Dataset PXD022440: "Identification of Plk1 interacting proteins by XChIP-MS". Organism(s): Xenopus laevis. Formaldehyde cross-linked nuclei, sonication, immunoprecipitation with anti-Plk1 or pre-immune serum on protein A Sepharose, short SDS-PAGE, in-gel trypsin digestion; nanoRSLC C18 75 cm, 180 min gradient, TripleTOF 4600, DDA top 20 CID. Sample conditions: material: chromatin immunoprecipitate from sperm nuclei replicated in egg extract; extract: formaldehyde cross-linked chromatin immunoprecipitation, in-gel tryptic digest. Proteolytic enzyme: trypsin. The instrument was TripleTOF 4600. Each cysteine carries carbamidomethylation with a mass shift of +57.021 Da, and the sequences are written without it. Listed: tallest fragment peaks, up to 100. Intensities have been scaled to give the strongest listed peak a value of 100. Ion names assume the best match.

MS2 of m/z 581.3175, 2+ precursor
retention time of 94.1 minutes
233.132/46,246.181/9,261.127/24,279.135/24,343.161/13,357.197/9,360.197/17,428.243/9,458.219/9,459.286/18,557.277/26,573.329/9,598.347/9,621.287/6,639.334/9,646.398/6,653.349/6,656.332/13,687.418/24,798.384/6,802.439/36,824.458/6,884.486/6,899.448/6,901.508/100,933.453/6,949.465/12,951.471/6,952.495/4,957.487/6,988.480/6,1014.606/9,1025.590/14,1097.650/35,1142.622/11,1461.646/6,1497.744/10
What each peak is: 246.181 is y2 +VK, 459.286 is y4 +NV, 802.439 is y7 +DLD, 901.508 is y8 +V, 261.127 is b2 +M[+15.9949]I, 360.197 is b3 +V, 884.486 is y8-17, 639.334 is b6-64, 233.132 is a2, 343.161 is int LDN
Ranked matches:
- M[+15.9949]IVDLDNVVK	0.90
PTMs: oxidation on M1 | Chemical formula: C50H88N12O17S | Theoretical neutral mass: 1160.6111 Da | Precursor mass error: +8.0 ppm | Bonds covered: 4 of 9 | Observed mass: 1160.620 Da | Order taken from the database: M1-I2, D4-D6, N7-V8, V9-K10